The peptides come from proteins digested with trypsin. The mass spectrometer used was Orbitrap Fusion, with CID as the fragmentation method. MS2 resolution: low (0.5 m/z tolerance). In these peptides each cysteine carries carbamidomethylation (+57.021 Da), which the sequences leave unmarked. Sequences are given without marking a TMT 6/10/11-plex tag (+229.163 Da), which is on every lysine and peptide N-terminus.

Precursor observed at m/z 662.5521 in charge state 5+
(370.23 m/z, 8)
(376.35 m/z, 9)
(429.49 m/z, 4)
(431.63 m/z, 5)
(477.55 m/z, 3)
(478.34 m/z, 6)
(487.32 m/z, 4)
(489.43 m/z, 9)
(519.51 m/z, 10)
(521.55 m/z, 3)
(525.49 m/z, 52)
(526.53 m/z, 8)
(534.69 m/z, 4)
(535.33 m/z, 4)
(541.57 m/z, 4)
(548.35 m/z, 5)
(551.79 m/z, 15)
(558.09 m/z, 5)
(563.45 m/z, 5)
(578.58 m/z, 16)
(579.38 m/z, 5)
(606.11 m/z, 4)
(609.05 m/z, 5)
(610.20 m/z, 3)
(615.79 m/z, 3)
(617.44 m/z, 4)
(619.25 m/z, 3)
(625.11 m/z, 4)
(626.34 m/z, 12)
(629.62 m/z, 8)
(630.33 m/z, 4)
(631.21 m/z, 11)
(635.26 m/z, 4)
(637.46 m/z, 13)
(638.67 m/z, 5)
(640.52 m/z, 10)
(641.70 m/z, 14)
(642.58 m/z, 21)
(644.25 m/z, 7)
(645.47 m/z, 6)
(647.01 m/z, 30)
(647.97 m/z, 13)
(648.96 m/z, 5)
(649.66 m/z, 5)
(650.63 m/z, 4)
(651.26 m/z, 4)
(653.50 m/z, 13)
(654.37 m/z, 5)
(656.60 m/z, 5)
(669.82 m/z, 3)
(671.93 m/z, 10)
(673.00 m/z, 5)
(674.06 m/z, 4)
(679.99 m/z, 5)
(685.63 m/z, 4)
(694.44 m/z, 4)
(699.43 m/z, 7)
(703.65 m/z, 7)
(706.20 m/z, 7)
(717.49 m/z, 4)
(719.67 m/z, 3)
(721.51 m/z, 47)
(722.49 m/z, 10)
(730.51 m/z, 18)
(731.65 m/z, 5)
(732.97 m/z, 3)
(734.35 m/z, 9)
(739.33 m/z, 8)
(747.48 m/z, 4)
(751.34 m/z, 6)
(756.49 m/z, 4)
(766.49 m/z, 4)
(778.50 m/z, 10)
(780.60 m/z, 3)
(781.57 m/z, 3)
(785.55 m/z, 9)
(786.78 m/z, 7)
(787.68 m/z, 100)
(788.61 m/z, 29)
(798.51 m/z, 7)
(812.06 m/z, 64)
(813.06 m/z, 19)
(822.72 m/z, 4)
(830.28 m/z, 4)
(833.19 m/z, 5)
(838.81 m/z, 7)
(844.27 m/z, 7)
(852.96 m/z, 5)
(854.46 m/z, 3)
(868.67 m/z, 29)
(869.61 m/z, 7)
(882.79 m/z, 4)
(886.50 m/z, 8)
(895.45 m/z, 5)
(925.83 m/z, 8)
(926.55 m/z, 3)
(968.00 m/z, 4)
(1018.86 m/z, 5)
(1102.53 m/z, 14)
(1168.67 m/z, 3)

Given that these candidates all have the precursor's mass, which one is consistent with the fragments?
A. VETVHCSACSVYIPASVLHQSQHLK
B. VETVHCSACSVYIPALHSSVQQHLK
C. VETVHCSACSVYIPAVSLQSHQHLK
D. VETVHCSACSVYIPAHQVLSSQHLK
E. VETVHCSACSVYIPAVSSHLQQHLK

B
Count the b and y ions that match: 27 for A, 30 for B, 27 for C, 25 for D and 27 for E.

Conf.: 99%
Peaks accounted for:
376.35  y1
489.43  y2
525.49  y12³⁺
578.58  y8²⁺
626.34  y3
637.46  b9²⁺
640.52  b4-H2O
647.01  y9²⁺
721.51  b11-H2O²⁺
730.51  b11²⁺
785.55  y19³⁺
787.68  y12²⁺
812.06  b12²⁺
868.67  b13²⁺